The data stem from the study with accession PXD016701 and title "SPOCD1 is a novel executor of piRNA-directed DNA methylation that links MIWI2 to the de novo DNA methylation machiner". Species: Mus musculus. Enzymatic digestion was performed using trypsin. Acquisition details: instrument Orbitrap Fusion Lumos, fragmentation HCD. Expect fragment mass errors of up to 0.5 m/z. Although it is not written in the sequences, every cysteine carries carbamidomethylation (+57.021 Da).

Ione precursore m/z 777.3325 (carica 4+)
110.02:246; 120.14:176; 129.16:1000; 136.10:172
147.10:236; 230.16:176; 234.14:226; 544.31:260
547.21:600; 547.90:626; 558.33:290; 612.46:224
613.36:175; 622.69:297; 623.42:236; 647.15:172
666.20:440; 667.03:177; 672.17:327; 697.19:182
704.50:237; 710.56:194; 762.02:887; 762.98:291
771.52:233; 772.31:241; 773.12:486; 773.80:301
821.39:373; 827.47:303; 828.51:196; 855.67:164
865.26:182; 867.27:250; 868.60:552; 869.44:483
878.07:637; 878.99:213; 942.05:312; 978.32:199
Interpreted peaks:
147.10: y1 +K
234.14: y2 +S
544.31: y4 +FY
867.27: y6 +CY
547.21: y8^2+ +PE
710.56: y16^3+
865.26: b7
558.33: b9^2+ +LH
762.02: b12^2+ +EYD
827.47: b13^2+ +M
878.07: b14^2+ +T
942.05: b15^2+ +K
672.17: b16^3+ +M
129.16: y1-H2O
978.32: b8 or y7-H2O
773.12: prec-H2O^4+
110.02: imm. H
120.14: imm. F
136.10: imm. Y
Proposed sequence: KGDQCEFLHEYDMTKMPECYFYSK
Confidence: secure
Theoretical neutral mass: 3105.3017 Da
Precursor mass error: -0.3 ppm
Matched intensity: 54%
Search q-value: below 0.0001